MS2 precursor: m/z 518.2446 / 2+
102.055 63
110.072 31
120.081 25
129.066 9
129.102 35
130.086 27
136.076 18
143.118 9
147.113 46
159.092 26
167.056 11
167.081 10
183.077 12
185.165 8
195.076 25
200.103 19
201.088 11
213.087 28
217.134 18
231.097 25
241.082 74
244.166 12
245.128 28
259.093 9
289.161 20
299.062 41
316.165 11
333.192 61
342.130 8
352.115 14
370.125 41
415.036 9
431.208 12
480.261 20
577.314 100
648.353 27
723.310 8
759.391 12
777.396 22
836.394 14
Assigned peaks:
y1 +K: 147.113
y2 +W: 333.192
y3 +F: 480.261
y4 +P: 577.314
y4(2+): 289.161
y5 +A: 648.353
y6 +E: 777.396
b2 +EE: 259.093
y1-18: 129.102
y1-17: 130.086
y2-17: 316.165
y6-18: 759.391
b2-18: 241.082
b3-18: 370.125
a1: 102.055
a2: 231.097
int. EA-18: 183.077
int. EA: 201.088
int. PF-28: 217.134
int. PF: 245.128
int. PFW: 431.208
F immonium: 120.081
W immonium: 159.092
Plausible peptides:
1. EEEAPFWK - high, 99%
Elemental formula: C49H66N10O15
Monoisotopic mass: 1034.4709 Da
Precursor mass error: +3.6 ppm
Intensity explained: 72%
Bond coverage: 6 of 7
Protein match: Uncharacterized protein C1orf198 homolog (Q8C3W1)
Residues: 186-193
Species: Mus musculus
Stretches of unproven order: none

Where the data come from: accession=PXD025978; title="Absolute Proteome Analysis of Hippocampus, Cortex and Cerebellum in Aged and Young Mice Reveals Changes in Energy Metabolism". The sample is from Mus musculus. Sample conditions: strain: C57BL/10J; extract: SDS lysate, MED FASP LysC and trypsin digest. Digestion of the proteins employed trypsin. Tandem mass spectra were obtained on Q Exactive HF by means of HCD fragmentation.